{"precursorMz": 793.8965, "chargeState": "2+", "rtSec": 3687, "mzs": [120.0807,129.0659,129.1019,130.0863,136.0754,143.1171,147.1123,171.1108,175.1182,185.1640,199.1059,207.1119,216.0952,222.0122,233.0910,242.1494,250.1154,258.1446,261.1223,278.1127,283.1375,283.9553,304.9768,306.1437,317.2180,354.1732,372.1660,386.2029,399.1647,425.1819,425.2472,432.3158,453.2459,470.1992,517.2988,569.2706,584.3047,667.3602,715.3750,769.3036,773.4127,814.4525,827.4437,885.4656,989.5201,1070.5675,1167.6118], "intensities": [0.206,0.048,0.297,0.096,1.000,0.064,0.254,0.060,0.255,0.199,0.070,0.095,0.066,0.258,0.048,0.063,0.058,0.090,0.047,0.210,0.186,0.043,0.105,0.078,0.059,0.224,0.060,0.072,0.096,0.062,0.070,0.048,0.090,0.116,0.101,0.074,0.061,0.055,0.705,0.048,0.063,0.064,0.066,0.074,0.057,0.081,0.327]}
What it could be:
1. AAYNPGQAVPWN(+0.98)AVK [95%]
Mass error: -6.6 ppm
Intensity explained: 64%
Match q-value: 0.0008
Protein: Cell cycle and apoptosis regulator protein 2 (Ccar2, Q8VDP4)
Protein positions: 98-112
Measured neutral mass: 1585.778 Da
Labelled peaks:
- y1-H2O, 129.1019
- y1-NH3, 130.0863
- imm(Y), 136.0754
- int. AV-CO, 143.1171
- y1, 147.1123
- int. AV, 171.1108
- int. YN-CO, 250.1154
- int. YN, 278.1127
- int. PGQ, 283.1375
- b3, 306.1437
- y3, 317.2180
- int. PGQA, 354.1732
- int. PWN(+0.98), 399.1647
- int. PGQAV, 453.2459
- int. PWN(+0.98)A, 470.1992
- int. PWN(+0.98)AV, 569.2706
- y11 2+, 584.3047
- y6, 715.3750
- y7, 814.4525
- y10, 1070.5675
- y11, 1167.6118

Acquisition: In terms of species, the sample is from Mus musculus. Conditions of this sample: material: male germ cells; fraction: fraction 3. The protease used was trypsin. Instrument: Q Exactive HF (fragmentation by HCD).